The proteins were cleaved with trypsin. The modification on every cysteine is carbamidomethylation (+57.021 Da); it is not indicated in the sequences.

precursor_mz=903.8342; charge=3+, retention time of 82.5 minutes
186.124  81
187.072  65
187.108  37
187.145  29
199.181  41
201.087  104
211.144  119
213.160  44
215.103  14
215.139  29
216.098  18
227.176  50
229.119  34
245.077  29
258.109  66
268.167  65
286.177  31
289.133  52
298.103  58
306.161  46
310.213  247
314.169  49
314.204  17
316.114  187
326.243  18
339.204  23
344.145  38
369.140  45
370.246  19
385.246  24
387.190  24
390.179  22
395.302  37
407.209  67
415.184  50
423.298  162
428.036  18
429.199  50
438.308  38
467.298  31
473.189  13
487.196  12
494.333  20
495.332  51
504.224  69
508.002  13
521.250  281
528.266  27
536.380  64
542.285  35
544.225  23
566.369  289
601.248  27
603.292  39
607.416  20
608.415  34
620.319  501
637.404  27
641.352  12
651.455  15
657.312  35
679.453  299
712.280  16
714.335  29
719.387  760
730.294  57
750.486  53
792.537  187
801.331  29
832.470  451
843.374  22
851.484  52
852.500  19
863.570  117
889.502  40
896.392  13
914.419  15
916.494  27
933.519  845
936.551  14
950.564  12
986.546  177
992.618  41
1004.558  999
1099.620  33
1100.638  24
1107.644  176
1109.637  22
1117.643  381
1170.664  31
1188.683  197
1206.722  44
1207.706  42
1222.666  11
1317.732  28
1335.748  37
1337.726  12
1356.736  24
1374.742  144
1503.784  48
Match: AGKPLVIIAEDVEGEALATLVVNTMR (near certain, 99%)
Chemical formula: C119H205N31O38S; Theoretical neutral mass: 2708.4783 Da; Cleavages seen: 20 of 25; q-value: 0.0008; Measured neutral mass: 2708.481 Da
Ions assigned:
- 186.124: int GK
- 187.072: int EG
- 187.108: int DV-CO
- 187.145: int TL-CO
- 199.181: int II-CO
- 201.087: int AE
- 211.144: int PL
- 213.160: int LV
- 215.103: int DV
- 215.139: int TL
- 216.098: int NT
- 227.176: int II
- 229.119: int VE
- 245.077: int ED
- 258.109: int GEA
- 268.167: int LAT-H2O
- 286.177: int LAT
- 289.133: y2-NH3
- 298.103: int AED-H2O
- 306.161: y2
- 310.213: int PLV
- 314.169: int IAE
- 316.114: int AED
- 326.243: int LVI
- 344.145: int EDV
- 385.246: int ATLV
- 390.179: y3-NH3
- 407.209: y3
- 415.184: int AEDV
- 423.298: int PLVI
- 429.199: int IAED
- 438.308: int KPLV
- 467.298: b5
- 473.189: int EDVE
- 504.224: y4-NH3
- 521.250: y4
- 536.380: int PLVII
- 566.369: b6
- 603.292: y5-NH3
- 607.416: int PLVIIA
- 620.319: y5
- 651.455: a7
- 679.453: b7
- 719.387: y6
- 792.537: b8
- 832.470: y7
- 863.570: b9
- 916.494: y8-NH3
- 933.519: y8
- 986.546: y9-H2O
- 992.618: b10
- 1004.558: y9
- 1099.620: y10-H2O
- 1107.644: b11
- 1117.643: y10
- 1170.664: y11-H2O
- 1188.683: y11
- 1206.722: b12
- 1317.732: y12
- 1335.748: b13
- 1356.736: y13-H2O
- 1374.742: y13
- 1503.784: y14